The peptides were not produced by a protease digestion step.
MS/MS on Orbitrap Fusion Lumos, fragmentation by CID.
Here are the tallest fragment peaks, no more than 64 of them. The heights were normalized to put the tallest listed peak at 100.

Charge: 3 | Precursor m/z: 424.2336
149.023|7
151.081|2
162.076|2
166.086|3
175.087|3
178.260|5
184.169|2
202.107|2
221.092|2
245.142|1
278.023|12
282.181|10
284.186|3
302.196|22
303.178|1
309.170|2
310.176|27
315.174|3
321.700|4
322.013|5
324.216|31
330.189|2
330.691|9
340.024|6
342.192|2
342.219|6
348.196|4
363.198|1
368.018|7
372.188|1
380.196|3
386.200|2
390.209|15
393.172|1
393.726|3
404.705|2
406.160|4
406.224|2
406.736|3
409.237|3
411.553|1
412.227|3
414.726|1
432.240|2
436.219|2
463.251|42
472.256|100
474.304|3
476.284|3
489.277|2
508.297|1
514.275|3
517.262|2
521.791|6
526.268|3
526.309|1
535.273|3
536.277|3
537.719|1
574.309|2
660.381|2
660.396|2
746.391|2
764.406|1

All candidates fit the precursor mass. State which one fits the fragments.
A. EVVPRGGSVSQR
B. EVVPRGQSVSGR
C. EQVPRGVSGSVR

A
Looking at matched b and y ions, we get 7 for A, 2 for B and 1 for C.

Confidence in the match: 0.99
Annotated peaks: [(303.178, "y2 +QR"), (390.209, "y3 +S"), (489.277, "y4 +V"), (245.142, "y4^2+"), (472.256, "y9^2+"), (315.174, "y9^3+"), (521.791, "y10^2+ +V"), (348.196, "b7^2+"), (414.726, "y8-H2O^2+"), (463.251, "y9-H2O^2+"), (310.176, "b3-H2O"), (764.406, "b8-H2O"), (432.240, "b9-H2O^2+")]